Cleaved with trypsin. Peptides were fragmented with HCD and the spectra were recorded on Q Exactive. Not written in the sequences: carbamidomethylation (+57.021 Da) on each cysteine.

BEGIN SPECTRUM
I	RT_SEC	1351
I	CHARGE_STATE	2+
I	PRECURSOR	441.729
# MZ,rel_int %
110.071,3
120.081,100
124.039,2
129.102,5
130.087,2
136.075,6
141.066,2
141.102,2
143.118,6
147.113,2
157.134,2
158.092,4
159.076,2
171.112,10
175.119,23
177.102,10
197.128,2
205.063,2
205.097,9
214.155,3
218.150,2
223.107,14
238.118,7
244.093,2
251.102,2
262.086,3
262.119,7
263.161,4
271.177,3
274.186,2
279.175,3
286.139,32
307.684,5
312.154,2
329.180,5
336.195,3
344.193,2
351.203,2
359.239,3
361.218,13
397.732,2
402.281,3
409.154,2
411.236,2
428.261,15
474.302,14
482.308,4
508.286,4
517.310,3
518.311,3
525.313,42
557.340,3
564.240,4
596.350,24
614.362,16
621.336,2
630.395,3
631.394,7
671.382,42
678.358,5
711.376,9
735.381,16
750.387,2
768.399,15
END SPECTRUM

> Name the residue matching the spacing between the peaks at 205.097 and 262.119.
Observed 57.022, residue mass 57.021, matched to glycine (G).

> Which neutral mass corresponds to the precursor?
M = (m/z − 1.00728) × 2 = 881.443 Da.

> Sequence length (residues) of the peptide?
8 amino acid residues.

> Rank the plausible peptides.
FGGM[Oxidation]ISVR, 99%

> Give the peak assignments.
120.081 is immonium F; 158.092 is y1-NH3; 175.119 is y1; 177.102 is a2; 205.097 is b2; 262.086 is internal GGM[Oxidation]; 262.119 is b3; 274.186 is y2; 344.193 is y3-NH3; 361.218 is y3; 409.154 is b4; 474.302 is y4; 557.340 is y5-CH4SO; 614.362 is y6-CH4SO; 621.336 is y5; 671.382 is y7-CH4SO; 678.358 is y6; 735.381 is y7

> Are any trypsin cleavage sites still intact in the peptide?
The peptide contains none.

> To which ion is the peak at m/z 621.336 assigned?
That's y5 at m/z 621.336, in other words the last 5 residues (MISVR), charge 1+.

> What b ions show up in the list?
b2, b3 and b4.